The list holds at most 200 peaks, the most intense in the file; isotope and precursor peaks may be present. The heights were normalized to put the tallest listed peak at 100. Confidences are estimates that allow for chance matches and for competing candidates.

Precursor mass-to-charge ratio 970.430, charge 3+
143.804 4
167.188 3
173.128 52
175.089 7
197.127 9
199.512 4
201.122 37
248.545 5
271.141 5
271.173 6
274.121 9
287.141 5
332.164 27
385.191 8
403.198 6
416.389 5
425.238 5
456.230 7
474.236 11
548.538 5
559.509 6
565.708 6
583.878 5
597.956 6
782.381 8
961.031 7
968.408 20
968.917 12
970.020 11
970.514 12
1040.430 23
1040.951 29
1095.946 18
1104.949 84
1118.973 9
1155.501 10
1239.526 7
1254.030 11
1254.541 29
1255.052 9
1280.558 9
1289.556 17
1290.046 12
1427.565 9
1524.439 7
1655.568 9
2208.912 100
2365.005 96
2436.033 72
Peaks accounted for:
a2	173.13
int VP	197.13
b2	201.12
int MAA	274.12
b3	332.16
b4-H2O	385.19
b4	403.20
int PVVE	425.24
b5-H2O	456.23
b5	474.24
y17-H2O 2+	1095.95
y17 2+	1104.95
y21 2+	1254.03
y21 2+ isotope	1254.54
y21 2+ 2nd isotope	1255.05
y22-H2O 2+	1280.56
y22 2+	1289.56
y10	1427.57
y17	2208.91
y19	2365.01
y20	2436.03
Interpretation: SIMAAAGVPVVEGYHGEDQSDQC(gsh)LK - doubtful, 35%
Observed mass: 2908.268 Da

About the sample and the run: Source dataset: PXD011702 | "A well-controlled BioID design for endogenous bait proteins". Origin (species): Homo sapiens. Recorded for this sample: strain: HCT116; material: cells; treatment: doxorubicin and biotin; dose: doxorubicin 1 µM; biotin 50 µM; time: 24 h; medium: McCoy's 5A with dialyzed FBS; extract: streptavidin enrichment of biotinylated proteins. Peptides were generated by digestion with trypsin. Note that the instrument was Q Exactive. Where isotope peaks gave a fragment's charge, it was converted to its singly charged m/z.